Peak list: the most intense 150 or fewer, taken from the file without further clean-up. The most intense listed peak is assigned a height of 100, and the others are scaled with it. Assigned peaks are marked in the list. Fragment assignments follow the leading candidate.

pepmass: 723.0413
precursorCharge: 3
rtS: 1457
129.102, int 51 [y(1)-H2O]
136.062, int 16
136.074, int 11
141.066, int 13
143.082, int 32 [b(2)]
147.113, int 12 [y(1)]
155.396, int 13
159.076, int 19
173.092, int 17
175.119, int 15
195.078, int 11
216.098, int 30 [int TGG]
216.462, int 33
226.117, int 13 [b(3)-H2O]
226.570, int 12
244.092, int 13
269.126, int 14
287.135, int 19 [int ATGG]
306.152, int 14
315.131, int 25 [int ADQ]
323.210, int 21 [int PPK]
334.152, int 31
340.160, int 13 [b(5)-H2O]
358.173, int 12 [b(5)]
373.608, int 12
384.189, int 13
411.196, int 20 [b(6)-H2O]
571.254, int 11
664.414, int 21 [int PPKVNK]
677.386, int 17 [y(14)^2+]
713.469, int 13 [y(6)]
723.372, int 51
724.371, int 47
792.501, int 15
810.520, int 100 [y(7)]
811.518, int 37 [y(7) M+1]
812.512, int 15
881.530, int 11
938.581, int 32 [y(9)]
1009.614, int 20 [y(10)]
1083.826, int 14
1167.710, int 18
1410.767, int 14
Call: AATGGAADQAADSAAGAPPKVNKK (90%)
Modifications: none
Monoisotopic mass: 2166.1029 Da
Explained intensity: 52%
Source protein: Cofactor for methionyl-and glutamyl-tRNA synthetases, putative (NFIA_091200, A1DIF4)
Measured neutral mass: 2166.102 Da

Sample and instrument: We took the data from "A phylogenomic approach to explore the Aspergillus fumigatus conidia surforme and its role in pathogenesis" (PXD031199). The protease here was trypsin. MS/MS acquired on Q Exactive HF.